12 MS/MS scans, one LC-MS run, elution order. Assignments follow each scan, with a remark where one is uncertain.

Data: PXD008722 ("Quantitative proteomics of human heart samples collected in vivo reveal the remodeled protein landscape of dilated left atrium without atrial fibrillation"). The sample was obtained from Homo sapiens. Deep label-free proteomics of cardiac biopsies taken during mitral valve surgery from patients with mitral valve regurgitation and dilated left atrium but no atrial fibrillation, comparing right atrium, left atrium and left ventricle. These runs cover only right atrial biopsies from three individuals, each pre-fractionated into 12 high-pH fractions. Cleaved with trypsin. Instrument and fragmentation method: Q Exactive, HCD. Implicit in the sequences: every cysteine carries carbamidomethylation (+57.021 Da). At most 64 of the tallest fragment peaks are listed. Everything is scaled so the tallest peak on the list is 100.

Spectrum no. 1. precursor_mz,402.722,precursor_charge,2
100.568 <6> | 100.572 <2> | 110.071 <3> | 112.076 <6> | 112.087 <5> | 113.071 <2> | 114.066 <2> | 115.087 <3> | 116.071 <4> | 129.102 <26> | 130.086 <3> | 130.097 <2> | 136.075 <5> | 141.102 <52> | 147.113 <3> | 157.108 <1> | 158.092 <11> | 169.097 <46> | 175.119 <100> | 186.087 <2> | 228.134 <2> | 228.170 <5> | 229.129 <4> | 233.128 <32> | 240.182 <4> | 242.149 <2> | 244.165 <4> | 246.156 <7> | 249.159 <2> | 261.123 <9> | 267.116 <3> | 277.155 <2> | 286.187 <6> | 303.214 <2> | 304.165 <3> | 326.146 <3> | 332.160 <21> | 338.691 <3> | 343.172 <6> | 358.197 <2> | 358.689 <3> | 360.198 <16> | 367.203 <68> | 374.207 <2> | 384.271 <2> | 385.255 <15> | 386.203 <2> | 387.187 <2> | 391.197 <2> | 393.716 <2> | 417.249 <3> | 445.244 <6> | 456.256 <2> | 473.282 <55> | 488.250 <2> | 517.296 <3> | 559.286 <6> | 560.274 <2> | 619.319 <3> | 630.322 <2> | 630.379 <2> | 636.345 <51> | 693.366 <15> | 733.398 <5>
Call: VLW(+31.99)GAAR (moderate, 70%)
Measured neutral mass: 803.429 Da
Fragment assignments: immonium R-NH3 = 112.087, y1-H2O = 157.108, y1-NH3 = 158.092, y1 = 175.119, y2-NH3 = 229.129, y2 = 246.156, precursor-H2O^2+ = 393.716, b4 = 488.250, b5 = 559.286, b6 = 630.322

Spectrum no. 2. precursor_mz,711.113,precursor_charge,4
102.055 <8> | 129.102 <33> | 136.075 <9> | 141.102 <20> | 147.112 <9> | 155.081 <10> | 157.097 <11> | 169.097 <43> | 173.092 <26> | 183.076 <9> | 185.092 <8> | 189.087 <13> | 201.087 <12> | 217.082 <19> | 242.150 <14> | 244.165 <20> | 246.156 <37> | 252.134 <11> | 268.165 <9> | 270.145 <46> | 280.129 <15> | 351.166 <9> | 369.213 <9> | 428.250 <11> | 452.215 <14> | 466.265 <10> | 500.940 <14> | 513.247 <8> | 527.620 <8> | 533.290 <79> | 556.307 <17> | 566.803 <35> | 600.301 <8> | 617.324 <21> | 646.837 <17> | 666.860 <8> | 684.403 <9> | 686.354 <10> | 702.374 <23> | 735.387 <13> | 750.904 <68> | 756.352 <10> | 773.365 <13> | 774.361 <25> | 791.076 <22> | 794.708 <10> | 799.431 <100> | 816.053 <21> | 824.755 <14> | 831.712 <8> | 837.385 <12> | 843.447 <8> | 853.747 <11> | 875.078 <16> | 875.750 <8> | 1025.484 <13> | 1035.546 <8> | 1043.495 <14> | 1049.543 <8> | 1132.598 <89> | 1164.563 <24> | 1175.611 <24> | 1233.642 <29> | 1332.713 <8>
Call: EAPATPSSKEASSPPAVTPSTYKGAPSPK via the M+1 peak (very high, 99%)
Bond coverage: 15 of 28; Organism: Homo sapiens; Measured neutral mass: 2840.423 Da (M+1 peak)
Fragment assignments: a1 = 102.055, y1-H2O = 129.102, immonium Y = 136.075, int AP-CO = 141.102, y1 = 147.112, y3-H2O^2+ = 157.097, int AP = 169.097, a2 = 173.092, b2-H2O = 183.076, int PS = 185.092, int ST = 189.087, b2 = 201.087, y2 = 244.165, int PAV = 268.165, a3 = 270.145, b3-H2O = 280.129, b4-H2O = 351.166, int PAVT = 369.213, y4 = 428.250, b5-H2O = 452.215, int PPAVT = 466.265, y15^3+ = 500.940, y16^3+ = 533.290, y6 = 556.307, y11^2+ = 566.803, int PSSKEA = 600.301, y12^2+ = 617.324, y13^2+ = 666.860, y7 = 684.403, y14^2+ = 702.374, y15^2+ = 750.904, y24^3+ = 791.076, y16^2+ = 799.431, y25^3+ = 824.755, y10 = 1035.546, y11 = 1132.598, y12 = 1233.642, y13 = 1332.713

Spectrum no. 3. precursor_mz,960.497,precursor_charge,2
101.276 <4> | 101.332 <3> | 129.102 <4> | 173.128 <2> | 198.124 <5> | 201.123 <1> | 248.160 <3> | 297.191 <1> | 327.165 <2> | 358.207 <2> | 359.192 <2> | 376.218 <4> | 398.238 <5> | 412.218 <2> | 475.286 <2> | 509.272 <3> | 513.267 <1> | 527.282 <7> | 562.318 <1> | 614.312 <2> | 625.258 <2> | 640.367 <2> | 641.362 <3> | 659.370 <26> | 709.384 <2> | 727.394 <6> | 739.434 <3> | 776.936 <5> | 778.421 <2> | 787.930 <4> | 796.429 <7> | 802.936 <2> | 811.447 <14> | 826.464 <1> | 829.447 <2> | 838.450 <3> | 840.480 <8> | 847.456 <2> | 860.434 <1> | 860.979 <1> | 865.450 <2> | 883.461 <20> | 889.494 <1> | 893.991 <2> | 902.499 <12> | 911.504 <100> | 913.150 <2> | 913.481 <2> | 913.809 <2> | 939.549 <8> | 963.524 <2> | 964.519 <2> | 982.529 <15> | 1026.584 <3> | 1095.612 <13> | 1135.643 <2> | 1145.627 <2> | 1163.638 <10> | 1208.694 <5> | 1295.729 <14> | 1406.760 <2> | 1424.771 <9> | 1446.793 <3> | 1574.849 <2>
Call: TVS(+79.97)KESLLVSHPSVQTK (very high, 99%)
Bond coverage: 14 of 16; Organism: Homo sapiens; Measured neutral mass: 1918.979 Da
Fragment assignments: y1-H2O = 129.102, a2 = 173.128, b2 = 201.123, y2 = 248.160, y3-H2O = 358.207, y3-NH3 = 359.192, y3 = 376.218, b4-H3PO4 = 398.238, int PSVQ = 412.218, y4 = 475.286, int PSVQT = 513.267, b5-H3PO4 = 527.282, y5 = 562.318, b6-H3PO4 = 614.312, b5 = 625.258, y6-H2O = 641.362, y6 = 659.370, b7-H3PO4 = 727.394, y14^2+ = 776.936, y7-H2O = 778.421, b15-H3PO4^2+ = 787.930, y7 = 796.429, y15-H3PO4^2+ = 811.447, b16-H3PO4^2+ = 838.450, b8-H3PO4 = 840.480, y15^2+ = 860.434, y16-H3PO4^2+ = 860.979, y8-H2O = 865.450, y8 = 883.461, precursor-H3PO4^2+ = 911.504, b9-H3PO4 = 939.549, y9-H2O = 964.519, y9 = 982.529, b10-H3PO4 = 1026.584, y10 = 1095.612, b11-H3PO4 = 1163.638, y11 = 1208.694, y12 = 1295.729, y13-H2O = 1406.760, y13 = 1424.771, b14-H3PO4 = 1446.793, b15-H3PO4 = 1574.849

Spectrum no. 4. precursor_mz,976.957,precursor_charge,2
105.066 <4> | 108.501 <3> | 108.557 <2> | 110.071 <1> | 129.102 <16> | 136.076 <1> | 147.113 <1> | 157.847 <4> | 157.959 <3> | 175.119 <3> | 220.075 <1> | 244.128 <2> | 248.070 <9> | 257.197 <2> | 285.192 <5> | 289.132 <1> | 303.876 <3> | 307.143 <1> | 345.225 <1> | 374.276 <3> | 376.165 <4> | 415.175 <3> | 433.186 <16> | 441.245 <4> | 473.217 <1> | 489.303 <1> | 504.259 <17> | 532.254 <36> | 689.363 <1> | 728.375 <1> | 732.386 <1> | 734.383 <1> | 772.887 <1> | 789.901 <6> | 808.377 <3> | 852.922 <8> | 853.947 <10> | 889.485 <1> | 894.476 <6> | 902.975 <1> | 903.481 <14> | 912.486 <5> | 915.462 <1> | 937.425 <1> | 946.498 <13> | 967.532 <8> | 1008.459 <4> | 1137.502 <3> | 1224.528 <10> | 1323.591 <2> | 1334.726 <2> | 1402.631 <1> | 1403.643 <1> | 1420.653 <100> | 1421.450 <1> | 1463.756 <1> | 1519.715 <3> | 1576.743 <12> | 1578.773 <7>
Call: SCKGVPVSEAECTAMGLR via the M+1 peak (very high, 99%)
Bond coverage: 12 of 17; Measured neutral mass: 1951.899 Da (M+1 peak)
Fragment assignments: y1 = 175.119, a2 = 220.075, b2 = 248.070, int KGV = 285.192, int CK = 289.132, y3 = 345.225, b3 = 376.165, b4-H2O = 415.175, b4 = 433.186, a5 = 504.259, b5 = 532.254, b7 = 728.375, y7 = 808.377, y16^2+ = 852.922, y8 = 937.425, y9 = 1008.459, y10 = 1137.502, y11 = 1224.528, y12 = 1323.591, y13-H2O = 1402.631, y13-H2O isotope = 1403.643, y13 = 1420.653, y14 = 1519.715, y15 = 1576.743

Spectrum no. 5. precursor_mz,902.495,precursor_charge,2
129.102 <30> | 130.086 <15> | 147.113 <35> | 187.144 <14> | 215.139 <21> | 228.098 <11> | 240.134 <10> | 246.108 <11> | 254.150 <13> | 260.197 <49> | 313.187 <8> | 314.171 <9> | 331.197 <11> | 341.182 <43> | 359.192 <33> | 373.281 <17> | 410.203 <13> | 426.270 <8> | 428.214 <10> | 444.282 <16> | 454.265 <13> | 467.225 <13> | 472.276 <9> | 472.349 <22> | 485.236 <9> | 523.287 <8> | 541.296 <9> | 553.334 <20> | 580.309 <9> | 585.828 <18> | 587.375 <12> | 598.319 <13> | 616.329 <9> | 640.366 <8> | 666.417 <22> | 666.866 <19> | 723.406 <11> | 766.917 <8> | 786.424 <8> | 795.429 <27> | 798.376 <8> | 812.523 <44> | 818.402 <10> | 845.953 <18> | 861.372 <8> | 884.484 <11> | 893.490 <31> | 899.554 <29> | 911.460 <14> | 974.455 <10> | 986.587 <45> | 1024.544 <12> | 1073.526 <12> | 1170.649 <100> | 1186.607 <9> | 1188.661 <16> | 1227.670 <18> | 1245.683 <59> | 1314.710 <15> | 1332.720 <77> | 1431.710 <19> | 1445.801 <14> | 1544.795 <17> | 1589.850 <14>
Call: LTGSLSGW(+15.99)SSPKDVILK (high, 90%)
Bond coverage: 15 of 16; Organism: Homo sapiens; Measured neutral mass: 1802.975 Da
Fragment assignments: y1-H2O = 129.102, y1-NH3 = 130.086, y1 = 147.113, a2 = 187.144, b2 = 215.139, int TGS-H2O = 228.098, int TGS = 246.108, b3-H2O = 254.150, y2 = 260.197, int SPK = 313.187, a4 = 331.197, b4-H2O = 341.182, b4 = 359.192, y3 = 373.281, int SPKD = 428.214, a5 = 444.282, b5-H2O = 454.265, b5 = 472.276, y4 = 472.349, b6-H2O = 541.296, int PKDVI = 553.334, y10-H2O^2+ = 585.828, y5 = 587.375, b7-H2O = 598.319, b7 = 616.329, int PKDVIL = 666.417, y12^2+ = 666.866, y13^2+ = 723.406, y14^2+ = 766.917, y15-H2O^2+ = 786.424, y15^2+ = 795.429, y7 = 812.523, b8 = 818.402, y16^2+ = 845.953, precursor-H2O^2+ = 893.490, y8 = 899.554, b10-H2O = 974.455, y9 = 986.587, y10-H2O = 1170.649, y10 = 1188.661, y11-H2O = 1227.670, y11 = 1245.683, y12-H2O = 1314.710, y12 = 1332.720, b14 = 1431.710, y13 = 1445.801, b15 = 1544.795, y15 = 1589.850

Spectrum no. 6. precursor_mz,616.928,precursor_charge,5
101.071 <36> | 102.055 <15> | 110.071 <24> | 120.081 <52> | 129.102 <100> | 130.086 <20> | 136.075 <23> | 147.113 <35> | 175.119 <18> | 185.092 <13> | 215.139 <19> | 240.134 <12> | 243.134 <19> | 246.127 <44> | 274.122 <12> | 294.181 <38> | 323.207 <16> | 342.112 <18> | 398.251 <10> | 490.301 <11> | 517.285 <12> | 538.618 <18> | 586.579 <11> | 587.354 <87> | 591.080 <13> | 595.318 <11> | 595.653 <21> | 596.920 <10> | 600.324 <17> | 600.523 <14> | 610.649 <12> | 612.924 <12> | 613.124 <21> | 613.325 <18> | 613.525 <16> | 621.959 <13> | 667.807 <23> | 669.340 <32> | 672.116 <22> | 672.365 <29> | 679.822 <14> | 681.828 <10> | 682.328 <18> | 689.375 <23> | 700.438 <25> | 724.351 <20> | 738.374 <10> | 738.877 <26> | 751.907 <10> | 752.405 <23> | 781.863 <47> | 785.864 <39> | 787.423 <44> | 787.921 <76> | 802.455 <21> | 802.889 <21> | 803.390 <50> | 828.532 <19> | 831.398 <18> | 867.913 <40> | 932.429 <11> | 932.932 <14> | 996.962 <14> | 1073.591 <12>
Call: QTM(+15.99)QVDEHARPQTTLEQLQKLPPVFK via the M+2 peak (low, 55%)
Measured neutral mass: 3079.604 Da (M+2 peak)
Fragment assignments: a1 = 101.071, immonium E = 102.055, immonium H = 110.071, immonium F = 120.081, y1-H2O = 129.102, y1-NH3 = 130.086, y1 = 147.113, y2 = 294.181, y4 = 490.301, y5 = 587.354, precursor-H2O^5+ = 612.924, precursor-NH3^5+ = 613.124, precursor-NH3^5+ isotope = 613.325, precursor-NH3^5+ 2nd isotope = 613.525, y6 = 700.438, y7 = 828.532, b15-H2O^2+ = 867.913, b16-H2O^2+ = 932.429, b16-NH3^2+ = 932.932, b17-NH3^2+ = 996.962

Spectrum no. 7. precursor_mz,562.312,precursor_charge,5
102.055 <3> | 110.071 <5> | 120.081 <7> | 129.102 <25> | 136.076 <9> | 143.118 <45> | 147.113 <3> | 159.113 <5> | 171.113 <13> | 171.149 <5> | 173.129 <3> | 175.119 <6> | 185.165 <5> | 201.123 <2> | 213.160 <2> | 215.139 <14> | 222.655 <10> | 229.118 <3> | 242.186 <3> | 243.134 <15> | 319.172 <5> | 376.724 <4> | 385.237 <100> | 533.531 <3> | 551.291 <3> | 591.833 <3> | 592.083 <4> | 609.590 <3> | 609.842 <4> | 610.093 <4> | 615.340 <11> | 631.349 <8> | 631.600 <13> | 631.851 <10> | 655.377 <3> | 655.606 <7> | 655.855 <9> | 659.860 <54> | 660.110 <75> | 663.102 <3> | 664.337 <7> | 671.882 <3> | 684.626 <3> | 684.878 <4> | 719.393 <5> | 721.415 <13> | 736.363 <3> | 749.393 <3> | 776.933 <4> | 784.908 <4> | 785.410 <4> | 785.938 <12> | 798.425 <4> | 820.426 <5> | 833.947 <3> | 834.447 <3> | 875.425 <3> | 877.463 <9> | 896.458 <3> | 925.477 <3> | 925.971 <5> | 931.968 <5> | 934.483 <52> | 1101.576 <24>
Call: AVNSAGISRPSRVSDAVAALDPLDLRR via the M+1 peak (high, 85%)
Bond coverage: 7 of 26; Organism: Homo sapiens; Measured neutral mass: 2806.524 Da (M+1 peak)
Fragment assignments: a2 = 143.118, b2 = 171.113, y1 = 175.119, y3^2+ = 222.655, y6-NH3^2+ = 376.724, y6^2+ = 385.237, y12^2+ = 655.377, b15^2+ = 749.393, b16^2+ = 784.908, b16^2+ isotope = 785.410, b17^2+ = 834.447

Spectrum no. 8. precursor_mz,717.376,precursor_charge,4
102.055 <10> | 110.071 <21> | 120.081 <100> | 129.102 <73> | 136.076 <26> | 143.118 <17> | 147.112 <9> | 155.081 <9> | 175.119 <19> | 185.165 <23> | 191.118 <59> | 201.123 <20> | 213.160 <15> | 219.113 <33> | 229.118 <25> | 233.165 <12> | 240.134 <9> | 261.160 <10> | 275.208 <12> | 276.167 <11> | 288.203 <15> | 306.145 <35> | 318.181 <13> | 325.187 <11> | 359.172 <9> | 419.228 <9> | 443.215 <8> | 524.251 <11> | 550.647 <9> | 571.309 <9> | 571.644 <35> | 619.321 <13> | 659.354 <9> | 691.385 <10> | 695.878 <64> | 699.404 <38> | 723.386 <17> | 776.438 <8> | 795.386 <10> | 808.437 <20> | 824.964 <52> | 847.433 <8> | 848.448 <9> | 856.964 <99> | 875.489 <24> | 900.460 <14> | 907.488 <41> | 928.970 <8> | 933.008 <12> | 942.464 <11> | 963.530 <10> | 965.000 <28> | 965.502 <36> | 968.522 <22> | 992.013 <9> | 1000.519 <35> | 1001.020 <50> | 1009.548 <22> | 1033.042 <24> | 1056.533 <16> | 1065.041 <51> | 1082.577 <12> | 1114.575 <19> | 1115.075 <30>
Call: AFTGFIVEADTPGIQIGRKELNM(+15.99)GQR via the M+2 peak (high, 90%)
Bond coverage: 12 of 25; Organism: Homo sapiens; Measured neutral mass: 2865.475 Da (M+2 peak)
Fragment assignments: immonium E = 102.055, immonium F = 120.081, int PG = 155.081, y1 = 175.119, int IV-CO = 185.165, a2 = 191.118, int VE-CO = 201.123, int IV = 213.160, b2 = 219.113, int VE = 229.118, int FI-CO = 233.165, int FI = 261.160, int FTG = 306.145, int GFI = 318.181, b4-H2O = 359.172, int TGFI = 419.228, b5 = 524.251, y15^3+ = 571.644, b6-H2O = 619.321, y11^2+ = 659.354, y12-CH4SO^2+ = 691.385, y12^2+ = 723.386, y14-CH4SO^2+ = 776.438, y14^2+ = 808.437, y15-CH4SO^2+ = 824.964, b8-H2O = 847.433, y15-NH3^2+ = 848.448, y15^2+ = 856.964, y16-CH4SO^2+ = 875.489, y16^2+ = 907.488, y17-CH4SO^2+ = 933.008, y17^2+ = 965.000, y17^2+ isotope = 965.502, y18-CH4SO^2+ = 968.522, y18-NH3^2+ = 992.013, y18^2+ = 1000.519, y18^2+ isotope = 1001.020, y19-CH4SO^2+ = 1033.042, y19-NH3^2+ = 1056.533, y19^2+ = 1065.041, y20-CH4SO^2+ = 1082.577, y20^2+ = 1114.575, y20^2+ isotope = 1115.075

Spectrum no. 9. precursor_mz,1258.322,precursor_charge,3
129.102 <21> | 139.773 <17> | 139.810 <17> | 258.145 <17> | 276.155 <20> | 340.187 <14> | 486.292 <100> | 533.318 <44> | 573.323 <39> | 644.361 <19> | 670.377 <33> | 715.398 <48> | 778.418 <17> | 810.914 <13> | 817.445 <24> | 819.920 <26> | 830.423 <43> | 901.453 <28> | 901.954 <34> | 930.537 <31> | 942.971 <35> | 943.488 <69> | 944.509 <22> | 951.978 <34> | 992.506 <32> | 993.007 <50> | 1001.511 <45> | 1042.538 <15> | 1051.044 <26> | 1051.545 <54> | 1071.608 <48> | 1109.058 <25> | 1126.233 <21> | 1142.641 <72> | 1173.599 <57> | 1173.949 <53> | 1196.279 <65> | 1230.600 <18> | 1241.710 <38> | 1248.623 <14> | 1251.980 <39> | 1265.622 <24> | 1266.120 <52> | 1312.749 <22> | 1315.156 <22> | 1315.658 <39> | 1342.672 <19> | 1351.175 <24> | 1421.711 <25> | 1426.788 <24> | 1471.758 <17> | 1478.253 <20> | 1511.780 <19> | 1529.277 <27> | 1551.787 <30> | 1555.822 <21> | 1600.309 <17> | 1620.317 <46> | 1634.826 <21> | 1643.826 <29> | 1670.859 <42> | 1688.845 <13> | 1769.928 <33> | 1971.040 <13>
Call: GKPIHHFLGTSTFSQYTVVDENAVAKIDAASPLEK via the M+2 peak (high, 95%)
Bond coverage: 21 of 34; Organism: Homo sapiens; Measured neutral mass: 3771.944 Da (M+2 peak)
Fragment assignments: y1-H2O = 129.102, y2-H2O = 258.145, y2 = 276.155, int PLE = 340.187, y4 = 486.292, b5 = 533.318, y5 = 573.323, y6 = 644.361, b6 = 670.377, y7 = 715.398, y15^2+ = 778.418, b15-H2O^2+ = 810.914, b7 = 817.445, b15^2+ = 819.920, y8 = 830.423, b16^2+ = 901.453, b16^2+ isotope = 901.954, b8 = 930.537, b17-H2O^2+ = 942.971, b17^2+ = 951.978, b18-H2O^2+ = 992.506, b18-NH3^2+ = 993.007, b18^2+ = 1001.511, b19-NH3^2+ = 1042.538, b19^2+ = 1051.044, b19^2+ isotope = 1051.545, y10 = 1071.608, y11 = 1142.641, y12 = 1241.710, precursor-NH3^3+ = 1251.980, b23^2+ = 1265.622, b23^2+ isotope = 1266.120, y13 = 1312.749, b24^2+ = 1315.156, b24^2+ isotope = 1315.658, y14 = 1426.788, y15 = 1555.822, b31-NH3^2+ = 1634.826, y16 = 1670.859, y17 = 1769.928

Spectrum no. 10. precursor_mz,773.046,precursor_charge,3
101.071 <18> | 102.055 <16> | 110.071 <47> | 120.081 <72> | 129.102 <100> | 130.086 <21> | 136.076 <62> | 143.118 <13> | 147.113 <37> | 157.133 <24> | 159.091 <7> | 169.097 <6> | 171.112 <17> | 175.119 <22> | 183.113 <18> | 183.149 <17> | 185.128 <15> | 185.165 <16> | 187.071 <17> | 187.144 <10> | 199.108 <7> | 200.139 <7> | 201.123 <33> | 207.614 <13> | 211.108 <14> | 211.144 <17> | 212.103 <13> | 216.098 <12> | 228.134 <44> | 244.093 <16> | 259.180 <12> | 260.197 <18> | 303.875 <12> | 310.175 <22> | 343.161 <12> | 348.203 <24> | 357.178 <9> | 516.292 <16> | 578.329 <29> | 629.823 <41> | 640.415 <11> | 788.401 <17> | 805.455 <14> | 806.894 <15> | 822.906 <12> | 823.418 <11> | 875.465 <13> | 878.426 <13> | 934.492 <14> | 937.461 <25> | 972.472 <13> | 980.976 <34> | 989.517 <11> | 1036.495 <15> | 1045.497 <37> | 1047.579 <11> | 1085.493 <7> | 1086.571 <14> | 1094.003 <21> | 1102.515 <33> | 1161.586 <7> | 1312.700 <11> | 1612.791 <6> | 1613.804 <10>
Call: INESTQNW(+31.99)HQLENIGNFIK (high, 85%)
Bond coverage: 12 of 18; Organism: Homo sapiens; Measured neutral mass: 2316.116 Da
Fragment assignments: immonium Q = 101.071, immonium E = 102.055, immonium H = 110.071, immonium F = 120.081, y1-H2O = 129.102, y1-NH3 = 130.086, int IG-CO = 143.118, y1 = 147.113, immonium W = 159.091, int IG = 171.112, a2 = 200.139, b2-NH3 = 211.108, int NE-CO = 216.098, b2 = 228.134, int NE = 244.093, y2 = 260.197, b3 = 357.178, y5 = 578.329, y7 = 805.455, y13^2+ = 822.906, y14-NH3^2+ = 878.426, y8 = 934.492, y15^2+ = 937.461, y16-NH3^2+ = 972.472, y16^2+ = 980.976, y17-H2O^2+ = 1036.495, y17^2+ = 1045.497, y9 = 1047.579, y18-NH3^2+ = 1094.003, y18^2+ = 1102.515, y11 = 1312.700

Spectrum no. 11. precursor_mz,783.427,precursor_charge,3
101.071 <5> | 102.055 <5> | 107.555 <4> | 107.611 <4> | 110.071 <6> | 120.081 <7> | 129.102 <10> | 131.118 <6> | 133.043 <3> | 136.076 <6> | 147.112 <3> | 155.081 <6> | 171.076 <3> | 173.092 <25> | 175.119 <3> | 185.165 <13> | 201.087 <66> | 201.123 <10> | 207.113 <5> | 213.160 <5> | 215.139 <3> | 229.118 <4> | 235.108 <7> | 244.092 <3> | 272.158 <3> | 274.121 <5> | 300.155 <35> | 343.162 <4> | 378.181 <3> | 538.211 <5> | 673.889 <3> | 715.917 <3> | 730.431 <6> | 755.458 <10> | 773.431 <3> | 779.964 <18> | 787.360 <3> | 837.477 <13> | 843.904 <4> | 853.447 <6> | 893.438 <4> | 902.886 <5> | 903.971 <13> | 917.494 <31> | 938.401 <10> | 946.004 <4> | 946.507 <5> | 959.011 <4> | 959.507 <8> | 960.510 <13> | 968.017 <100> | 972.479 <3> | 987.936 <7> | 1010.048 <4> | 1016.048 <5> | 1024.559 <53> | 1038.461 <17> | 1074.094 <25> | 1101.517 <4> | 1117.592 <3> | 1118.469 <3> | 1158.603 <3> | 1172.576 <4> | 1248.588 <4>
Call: AEVITCDVLLVCIGRRPFTK via the M+1 peak (high, 90%)
Bond coverage: 9 of 19; Organism: Homo sapiens; Measured neutral mass: 2347.259 Da (M+1 peak)
Fragment assignments: immonium E = 102.055, immonium F = 120.081, y1-H2O = 129.102, immonium C(cam) = 133.043, y1 = 147.112, a2 = 173.092, int VI-CO = 185.165, b2 = 201.087, int EV-CO = 201.123, int VI = 213.160, int IT = 215.139, int EV = 229.118, a3 = 272.158, int CI = 274.121, b3 = 300.155, y11^2+ = 673.889, y12^2+ = 730.431, y13^2+ = 779.964, y14^2+ = 837.477, y15^2+ = 917.494, y16-H2O^2+ = 959.011, y16-NH3^2+ = 959.507, y16^2+ = 968.017, y17-NH3^2+ = 1016.048, y17^2+ = 1024.559, y18^2+ = 1074.094, y9-NH3 = 1117.592

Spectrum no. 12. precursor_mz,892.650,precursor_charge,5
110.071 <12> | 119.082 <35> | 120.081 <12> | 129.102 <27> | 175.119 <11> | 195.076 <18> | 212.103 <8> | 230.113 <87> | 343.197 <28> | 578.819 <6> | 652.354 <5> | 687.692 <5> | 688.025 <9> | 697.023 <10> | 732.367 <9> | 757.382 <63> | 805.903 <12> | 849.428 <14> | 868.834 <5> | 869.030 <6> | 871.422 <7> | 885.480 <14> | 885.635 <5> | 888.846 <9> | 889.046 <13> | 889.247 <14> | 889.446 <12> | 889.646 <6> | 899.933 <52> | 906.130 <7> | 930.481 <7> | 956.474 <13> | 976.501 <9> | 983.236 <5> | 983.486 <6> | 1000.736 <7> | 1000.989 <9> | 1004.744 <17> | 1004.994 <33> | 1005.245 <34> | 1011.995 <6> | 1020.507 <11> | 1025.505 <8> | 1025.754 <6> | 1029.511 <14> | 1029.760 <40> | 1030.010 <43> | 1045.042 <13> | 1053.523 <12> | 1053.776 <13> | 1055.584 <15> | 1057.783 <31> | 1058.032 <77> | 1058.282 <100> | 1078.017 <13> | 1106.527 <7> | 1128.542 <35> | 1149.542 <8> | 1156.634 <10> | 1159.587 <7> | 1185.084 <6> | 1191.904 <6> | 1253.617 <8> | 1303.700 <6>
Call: TQLVSNLKKEGSTHNWQHITDQIGMFCFTGLKPEQVER via the M+2 peak (very high, 98%)
Bond coverage: 19 of 37; Organism: Homo sapiens; Measured neutral mass: 4458.214 Da (M+2 peak)
Fragment assignments: immonium H = 110.071, immonium F = 120.081, y1 = 175.119, b2-H2O = 212.103, b2 = 230.113, b3 = 343.197, y10^2+ = 578.819, y11^2+ = 652.354, b18^3+ = 697.023, y12^2+ = 732.367, y6 = 757.382, y13^2+ = 805.903, b22^3+ = 849.428, y14^2+ = 871.422, y7 = 885.480, precursor-NH3^5+ = 888.846, precursor-NH3^5+ isotope = 889.046, precursor-NH3^5+ 2nd isotope = 889.247, precursor-NH3^5+ 3rd isotope = 889.446, y15^2+ = 899.933, b24^3+ = 906.130, y16^2+ = 956.474, b17^2+ = 976.501, y17-NH3^2+ = 1011.995, y17^2+ = 1020.507, y9 = 1055.584, y18^2+ = 1078.017, y19^2+ = 1128.542, y10 = 1156.634, y20^2+ = 1185.084, y30^3+ = 1191.904, y21^2+ = 1253.617, y11 = 1303.700